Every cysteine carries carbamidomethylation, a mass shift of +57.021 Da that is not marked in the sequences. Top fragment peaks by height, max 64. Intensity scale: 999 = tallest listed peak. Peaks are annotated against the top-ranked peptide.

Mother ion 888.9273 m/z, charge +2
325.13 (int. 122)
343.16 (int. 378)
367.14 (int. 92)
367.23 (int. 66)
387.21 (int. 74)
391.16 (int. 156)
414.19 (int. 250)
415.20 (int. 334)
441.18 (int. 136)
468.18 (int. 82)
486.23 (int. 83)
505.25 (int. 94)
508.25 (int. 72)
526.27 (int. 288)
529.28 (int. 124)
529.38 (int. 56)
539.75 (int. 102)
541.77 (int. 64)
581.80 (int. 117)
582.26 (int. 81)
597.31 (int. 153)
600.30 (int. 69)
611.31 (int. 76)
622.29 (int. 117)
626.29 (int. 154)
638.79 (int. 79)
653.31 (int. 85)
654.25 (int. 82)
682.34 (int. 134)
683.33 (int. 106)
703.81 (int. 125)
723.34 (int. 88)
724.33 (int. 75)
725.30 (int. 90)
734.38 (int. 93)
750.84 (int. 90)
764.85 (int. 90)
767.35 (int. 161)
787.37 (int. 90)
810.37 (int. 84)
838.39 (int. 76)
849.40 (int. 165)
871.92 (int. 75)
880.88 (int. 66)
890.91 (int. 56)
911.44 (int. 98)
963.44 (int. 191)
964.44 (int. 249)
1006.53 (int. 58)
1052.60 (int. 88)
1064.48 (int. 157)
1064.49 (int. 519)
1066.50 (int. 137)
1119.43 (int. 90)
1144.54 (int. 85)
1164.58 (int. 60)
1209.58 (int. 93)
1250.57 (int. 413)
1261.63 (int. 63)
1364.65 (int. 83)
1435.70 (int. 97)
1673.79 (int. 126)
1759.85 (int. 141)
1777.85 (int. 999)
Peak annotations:
- 526.27: y4
- 597.31: y5 +A
- 734.38: y6 +H
- 849.40: y7 +D
- 963.44: y8 +N
- 1064.49: y9 +T
- 1250.57: y10 +W
- 682.34: y11^2 +L
- 343.16: b3 +DVQ
- 414.19: b4 +A
- 626.29: b11^2
- 1364.65: b12 +L
- 1435.70: b13 +A
- 911.44: b8-NH3
- 582.26: b10-NH3^2
- 468.18: TNDH internal
Best match: DVQALWTNDHALAWH (very strong)
Elemental formula: C81H113N23O23 | Monoisotopic mass: 1775.8380 Da | Mass error: +1.2 ppm | Share of listed intensity explained: 35% | Backbone bonds with an ion: 11 of 14 | Species: Homo sapiens | Precursor neutral mass: 1775.840 Da | Cleavage: one end was not made by the enzyme

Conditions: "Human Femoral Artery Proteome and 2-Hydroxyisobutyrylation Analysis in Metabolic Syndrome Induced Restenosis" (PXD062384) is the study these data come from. Species sampled: Homo sapiens. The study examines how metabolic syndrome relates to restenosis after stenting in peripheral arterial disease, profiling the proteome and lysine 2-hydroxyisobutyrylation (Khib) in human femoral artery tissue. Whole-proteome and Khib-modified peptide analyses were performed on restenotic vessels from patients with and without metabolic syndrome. Protease: trypsin. Instrument: timsTOF Pro. Charge deconvolution was applied to those fragments whose charge was readable.